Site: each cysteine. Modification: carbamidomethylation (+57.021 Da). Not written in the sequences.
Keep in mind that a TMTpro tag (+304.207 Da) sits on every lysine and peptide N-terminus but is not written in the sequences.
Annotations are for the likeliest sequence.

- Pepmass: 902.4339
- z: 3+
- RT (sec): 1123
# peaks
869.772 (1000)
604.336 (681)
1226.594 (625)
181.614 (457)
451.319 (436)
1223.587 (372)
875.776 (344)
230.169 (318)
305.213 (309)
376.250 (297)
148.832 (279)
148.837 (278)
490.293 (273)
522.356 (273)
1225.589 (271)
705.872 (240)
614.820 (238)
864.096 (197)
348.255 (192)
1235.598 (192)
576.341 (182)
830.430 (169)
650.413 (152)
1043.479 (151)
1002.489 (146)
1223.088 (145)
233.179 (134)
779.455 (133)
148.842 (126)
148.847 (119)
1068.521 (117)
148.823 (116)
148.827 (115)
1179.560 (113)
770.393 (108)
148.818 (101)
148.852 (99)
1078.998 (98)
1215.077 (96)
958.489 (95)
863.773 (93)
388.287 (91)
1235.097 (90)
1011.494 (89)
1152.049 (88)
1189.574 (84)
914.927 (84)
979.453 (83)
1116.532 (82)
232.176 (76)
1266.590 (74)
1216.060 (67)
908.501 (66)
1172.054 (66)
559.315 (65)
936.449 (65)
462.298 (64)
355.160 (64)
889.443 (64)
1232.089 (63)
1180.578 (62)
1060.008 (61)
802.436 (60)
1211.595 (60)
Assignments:
| m/z | ion |
|---|---|
| 451.319 | y1 +K |
| 522.356 | y2 +A |
| 650.413 | y3 +Q |
| 779.455 | y4 +E |
| 908.501 | y5 +E |
| 1068.521 | y6 +C |
| 376.250 | b1 +A |
| 490.293 | b2 +N |
| 604.336 | b3 +N |
| 830.430 | b5 +PE |
| 958.489 | b6 +Q |
| 614.820 | b8++ +NR |
| 1179.560 | y7-H2O |
| 1266.590 | y8-H3PO4 |
| 889.443 | y12-H3PO4++ |
| 1002.489 | y14-H3PO4++ |
| 1116.532 | y16-H3PO4++ |
| 1211.595 | b8-NH3 |
| 705.872 | b10-H3PO4++ |
| 770.393 | b11-H3PO4++ |
| 914.927 | b13-H3PO4++ |
| 979.453 | b14-H3PO4++ |
| 1043.479 | b15-H3PO4++ |
| 1078.998 | b16-H3PO4++ |
| 348.255 | a1 |
| 462.298 | a2 |
| 576.341 | a3 |
| 802.436 | a5 |
| 869.772 | parent-H3PO4+++ |
| 355.160 | internal PEQ |
| 305.213 | cleaved tag |
Match: ANNPEQNRLS(ph)ECEEQAK, secure, 99%
Calculated monoisotopic mass: 2704.2773 Da
Explained intensity: 53%
Bonds covered: 12 of 16

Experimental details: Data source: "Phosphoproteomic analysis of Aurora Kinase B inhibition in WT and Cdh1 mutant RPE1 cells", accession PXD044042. The origin of the sample is Homo sapiens. Conditions of this sample: strain: RPE1; material: cells; tmt mix: wild type and Cdh1 mutant, barasertib and untreated. Proteolytic enzyme: trypsin. The measurements used Orbitrap Eclipse as the mass spectrometer and HCD for fragmentation.